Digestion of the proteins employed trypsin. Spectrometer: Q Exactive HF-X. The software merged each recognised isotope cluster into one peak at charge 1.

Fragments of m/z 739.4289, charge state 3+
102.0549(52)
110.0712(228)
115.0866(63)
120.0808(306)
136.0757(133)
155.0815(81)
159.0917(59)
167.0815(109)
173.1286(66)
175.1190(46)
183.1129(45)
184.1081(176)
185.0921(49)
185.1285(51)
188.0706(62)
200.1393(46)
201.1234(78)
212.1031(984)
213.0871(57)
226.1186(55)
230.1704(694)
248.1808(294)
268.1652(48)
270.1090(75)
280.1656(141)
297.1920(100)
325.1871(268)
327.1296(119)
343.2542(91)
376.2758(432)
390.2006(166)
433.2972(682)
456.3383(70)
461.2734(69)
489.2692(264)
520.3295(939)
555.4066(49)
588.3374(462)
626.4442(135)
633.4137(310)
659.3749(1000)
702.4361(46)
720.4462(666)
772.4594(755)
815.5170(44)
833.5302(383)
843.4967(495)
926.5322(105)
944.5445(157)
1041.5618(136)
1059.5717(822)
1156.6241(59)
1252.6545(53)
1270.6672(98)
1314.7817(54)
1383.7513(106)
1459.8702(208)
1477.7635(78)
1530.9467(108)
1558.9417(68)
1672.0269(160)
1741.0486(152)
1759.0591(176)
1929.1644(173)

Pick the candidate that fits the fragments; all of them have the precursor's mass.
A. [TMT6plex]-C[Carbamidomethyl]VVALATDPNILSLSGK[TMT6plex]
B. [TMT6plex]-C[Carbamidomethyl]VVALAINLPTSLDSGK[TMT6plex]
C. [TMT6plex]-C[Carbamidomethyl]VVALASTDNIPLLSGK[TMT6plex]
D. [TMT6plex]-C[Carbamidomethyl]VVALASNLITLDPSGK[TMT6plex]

A, peptide [TMT6plex]-C[Carbamidomethyl]VVALATDPNILSLSGK[TMT6plex].

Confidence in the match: 99%
Fragment ions:
659.3749,b4
212.1031,internal PN
520.3295,y3
1059.5717,b8
772.4594,b5
230.1704,intact tag
433.2972,y2
720.4462,y5
843.4967,b6
588.3374,b3
376.2758,y1
833.5302,y6
633.4137,y4
325.1871,internal PNI
489.2692,b2
184.1081,internal PN-CO
390.2006,b1
944.5445,b7
1041.5618,b8-H2O
327.1296,internal DPN
1383.7513,b11
926.5322,b7-H2O
1270.6672,b10
201.1234,internal LS
461.2734,a2
173.1286,internal LS-CO
1156.6241,b9
213.0871,internal DP
1252.6545,b10-H2O
185.1285,internal AL
185.0921,internal DP-CO
702.4361,y5-H2O
183.1129,internal LS-H2O
815.5170,y6-H2O